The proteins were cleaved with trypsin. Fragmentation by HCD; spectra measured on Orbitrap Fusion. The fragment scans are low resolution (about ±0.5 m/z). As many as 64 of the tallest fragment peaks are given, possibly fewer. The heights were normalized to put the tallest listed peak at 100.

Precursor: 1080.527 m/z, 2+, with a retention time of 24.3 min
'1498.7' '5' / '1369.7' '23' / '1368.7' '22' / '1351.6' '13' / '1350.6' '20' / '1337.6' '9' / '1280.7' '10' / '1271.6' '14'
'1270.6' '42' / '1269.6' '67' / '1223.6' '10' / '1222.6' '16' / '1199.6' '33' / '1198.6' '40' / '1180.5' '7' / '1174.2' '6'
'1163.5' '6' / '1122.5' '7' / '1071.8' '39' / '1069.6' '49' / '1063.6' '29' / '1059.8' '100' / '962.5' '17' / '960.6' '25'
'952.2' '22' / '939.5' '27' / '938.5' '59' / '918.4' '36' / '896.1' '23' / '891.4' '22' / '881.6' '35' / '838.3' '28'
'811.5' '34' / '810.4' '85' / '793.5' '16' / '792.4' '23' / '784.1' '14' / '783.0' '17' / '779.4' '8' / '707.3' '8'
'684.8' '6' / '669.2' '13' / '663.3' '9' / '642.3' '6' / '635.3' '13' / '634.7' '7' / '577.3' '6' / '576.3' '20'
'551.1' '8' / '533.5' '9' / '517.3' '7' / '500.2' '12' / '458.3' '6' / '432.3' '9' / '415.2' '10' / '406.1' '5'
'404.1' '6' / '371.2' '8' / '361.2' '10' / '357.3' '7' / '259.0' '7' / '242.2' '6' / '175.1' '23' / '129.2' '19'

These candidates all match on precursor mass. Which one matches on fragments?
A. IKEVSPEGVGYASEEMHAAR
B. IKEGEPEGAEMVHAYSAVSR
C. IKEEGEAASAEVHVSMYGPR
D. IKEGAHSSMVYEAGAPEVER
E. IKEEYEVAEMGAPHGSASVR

Option E.

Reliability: firm, 99%
Peak labels: y8 = 810.4, y13 = 1269.6, y10 = 938.5, y11 = 1069.6, y13 isotope = 1270.6, y12 = 1198.6, precursor-H2O++ = 1071.8, y9 = 881.6, y8 isotope = 811.5, y12 isotope = 1199.6, a9 = 1063.6, y10 isotope = 939.5, b6 = 792.4, y14 isotope = 1369.7, y1 = 175.1, b7 = 891.4, y14 = 1368.7, b12 = 1350.6, y6 = 576.3, b8 = 962.5, b10 = 1222.6, a5 or y13++ = 635.3, b4 = 500.2, b10 isotope = 1223.6, y4-NH3 = 415.2, y3 = 361.2, b5 = 663.3, y4 = 432.3, b3 = 371.2, y12-H2O = 1180.5, y6 isotope = 577.3, y14++ = 684.8, b2 = 242.2